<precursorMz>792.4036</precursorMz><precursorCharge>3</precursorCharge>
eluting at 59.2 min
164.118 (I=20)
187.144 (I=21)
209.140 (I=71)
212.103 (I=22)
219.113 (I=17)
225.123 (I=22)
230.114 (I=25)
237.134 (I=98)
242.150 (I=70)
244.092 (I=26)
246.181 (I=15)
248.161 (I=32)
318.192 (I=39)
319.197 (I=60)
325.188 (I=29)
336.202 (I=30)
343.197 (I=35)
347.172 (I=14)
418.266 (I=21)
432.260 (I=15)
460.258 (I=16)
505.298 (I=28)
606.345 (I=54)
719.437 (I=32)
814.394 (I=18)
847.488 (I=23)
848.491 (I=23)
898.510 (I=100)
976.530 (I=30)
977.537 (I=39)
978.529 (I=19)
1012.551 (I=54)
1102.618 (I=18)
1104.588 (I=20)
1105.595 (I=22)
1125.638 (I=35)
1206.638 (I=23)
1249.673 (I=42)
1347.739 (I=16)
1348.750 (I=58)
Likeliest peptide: IQTIENDLDQTQEQLTSVATK
P(correct): 0.99
Modified residues: none
Matched intensity: 38%
Cleavages seen: 12 of 20
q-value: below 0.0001
Protein: Tropomyosin isoform X4 (LOC103506877, A0A3Q0IN50)
Residues: 50-70
Observed mass: 2374.189 Da
Residues the ladder does not order: I1-Q2, I4-D7, L8-T11, T20-K21
Annotated peaks:
164.118 (I=20) none
187.144 (I=21) none
209.140 (I=71) none
212.103 (I=22) none
219.113 (I=17) none
225.123 (I=22) b2-NH3
230.114 (I=25) none
237.134 (I=98) none
242.150 (I=70) b2
244.092 (I=26) none
246.181 (I=15) none
248.161 (I=32) y2
318.192 (I=39) none
319.197 (I=60) y3
325.188 (I=29) b3-H2O
336.202 (I=30) none
343.197 (I=35) b3
347.172 (I=14) none
418.266 (I=21) y4
432.260 (I=15) none
460.258 (I=16) none
505.298 (I=28) y5
606.345 (I=54) y6
719.437 (I=32) y7
814.394 (I=18) b7
847.488 (I=23) y8
848.491 (I=23) y8 iso1
898.510 (I=100) none
976.530 (I=30) y9
977.537 (I=39) none
978.529 (I=19) none
1012.551 (I=54) none
1102.618 (I=18) none
1104.588 (I=20) y10
1105.595 (I=22) y10 iso1
1125.638 (I=35) none
1206.638 (I=23) none
1249.673 (I=42) none
1347.739 (I=16) none
1348.750 (I=58) none

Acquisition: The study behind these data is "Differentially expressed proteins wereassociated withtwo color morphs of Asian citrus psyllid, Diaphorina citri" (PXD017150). The sample material stems from Diaphorina citri. Whole psyllids cryoground, TCA/acetone precipitation, urea/TEAB resuspension, DTT reduction, MMTS alkylation, trypsin digestion, MCX SPE cleanup; LC-MS/MS on a Q Exactive. Digested with trypsin. Instrument | Q Exactive.